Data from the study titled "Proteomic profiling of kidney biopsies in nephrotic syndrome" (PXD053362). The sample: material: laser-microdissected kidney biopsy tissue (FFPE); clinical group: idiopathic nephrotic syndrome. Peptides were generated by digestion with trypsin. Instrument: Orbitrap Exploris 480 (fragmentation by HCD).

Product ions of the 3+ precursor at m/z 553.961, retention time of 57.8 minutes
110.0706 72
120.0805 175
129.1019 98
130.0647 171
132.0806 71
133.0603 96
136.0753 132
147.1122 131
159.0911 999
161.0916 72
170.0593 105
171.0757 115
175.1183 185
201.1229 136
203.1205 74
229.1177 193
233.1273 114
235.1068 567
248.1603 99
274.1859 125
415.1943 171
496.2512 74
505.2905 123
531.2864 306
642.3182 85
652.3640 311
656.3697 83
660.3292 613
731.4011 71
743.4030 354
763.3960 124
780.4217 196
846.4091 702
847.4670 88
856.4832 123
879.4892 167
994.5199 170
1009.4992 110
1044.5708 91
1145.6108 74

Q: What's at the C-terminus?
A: That is lysine (K).

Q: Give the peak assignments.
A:
147.11 → y1
248.16 → y2
656.37 → y6
743.40 → y7
856.48 → y8
1044.57 → y10
1145.61 → y11
129.10 → y1-H2O
110.07 → immonium H
159.09 → immonium W

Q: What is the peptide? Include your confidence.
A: QSIWTSTISSHLATK, near certain, 99%

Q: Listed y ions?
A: y1, y2, y6, y7, y8, y10 and y11.